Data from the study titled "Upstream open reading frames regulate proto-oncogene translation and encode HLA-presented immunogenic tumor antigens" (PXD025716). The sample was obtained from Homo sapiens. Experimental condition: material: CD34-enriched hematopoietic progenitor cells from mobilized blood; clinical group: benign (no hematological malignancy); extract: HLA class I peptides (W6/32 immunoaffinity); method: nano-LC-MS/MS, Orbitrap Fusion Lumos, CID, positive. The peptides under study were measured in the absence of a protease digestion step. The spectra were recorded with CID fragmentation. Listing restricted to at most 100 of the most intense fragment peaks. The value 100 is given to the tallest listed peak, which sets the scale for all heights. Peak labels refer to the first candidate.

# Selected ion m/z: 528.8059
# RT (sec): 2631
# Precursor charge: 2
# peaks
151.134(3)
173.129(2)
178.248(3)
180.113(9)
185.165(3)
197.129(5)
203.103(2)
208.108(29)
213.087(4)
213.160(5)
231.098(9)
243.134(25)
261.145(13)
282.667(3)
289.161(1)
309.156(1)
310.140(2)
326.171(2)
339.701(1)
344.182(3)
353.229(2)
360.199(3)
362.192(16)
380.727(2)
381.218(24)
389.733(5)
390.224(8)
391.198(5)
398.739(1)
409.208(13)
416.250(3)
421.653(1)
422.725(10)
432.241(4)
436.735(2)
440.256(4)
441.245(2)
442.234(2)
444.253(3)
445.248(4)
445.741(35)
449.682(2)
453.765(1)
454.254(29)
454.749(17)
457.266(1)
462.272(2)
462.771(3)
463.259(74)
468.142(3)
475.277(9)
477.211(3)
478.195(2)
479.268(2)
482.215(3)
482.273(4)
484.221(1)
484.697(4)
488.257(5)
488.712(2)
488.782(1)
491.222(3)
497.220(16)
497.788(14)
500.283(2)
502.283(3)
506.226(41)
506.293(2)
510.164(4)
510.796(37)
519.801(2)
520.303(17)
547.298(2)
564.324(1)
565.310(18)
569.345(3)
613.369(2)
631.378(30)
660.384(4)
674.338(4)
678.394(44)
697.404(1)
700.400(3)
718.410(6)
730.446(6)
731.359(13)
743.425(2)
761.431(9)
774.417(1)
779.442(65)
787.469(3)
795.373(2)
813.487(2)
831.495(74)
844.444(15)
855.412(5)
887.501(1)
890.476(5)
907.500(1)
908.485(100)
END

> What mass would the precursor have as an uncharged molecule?
That works out to 1055.597 Da: (m/z − 1.00728) × 2.

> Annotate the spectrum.
ion	m/z
y2 +EL	261.145
y3 +T	362.192
y4 +I	475.277
y5 +R	631.378
y6 +V	730.446
y7 +T	831.495
y7²⁺	416.250
b7²⁺	398.739
b8²⁺ +E	463.259
y2-H2O	243.134
y3-H2O	344.182
y4-H2O	457.266
y5-H2O	613.369
y7-H2O	813.487
b2-H2O	208.108
b3-H2O	309.156
b3-NH3	310.140
b4-NH3	409.208
b5-H2O	564.324
b5-NH3	565.310
b5-H2O²⁺	282.667
b6-NH3	678.394
b6-NH3²⁺	339.701
b7-NH3	779.442
b7-H2O²⁺	389.733
b7-NH3²⁺	390.224
b8-H2O	907.500
b8-NH3	908.485
b8-H2O²⁺	454.254
b8-NH3²⁺	454.749
p-H2O²⁺	519.801
int(TE-CO)	203.103
int(TE-H2O)	213.087
int(TE)	231.098
int(RITE)	500.283

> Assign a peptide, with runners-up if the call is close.
QPTVRITEL (confidence 0.99)

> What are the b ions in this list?
b7 and b8.

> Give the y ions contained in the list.
y2, y3, y4, y5, y6 and y7.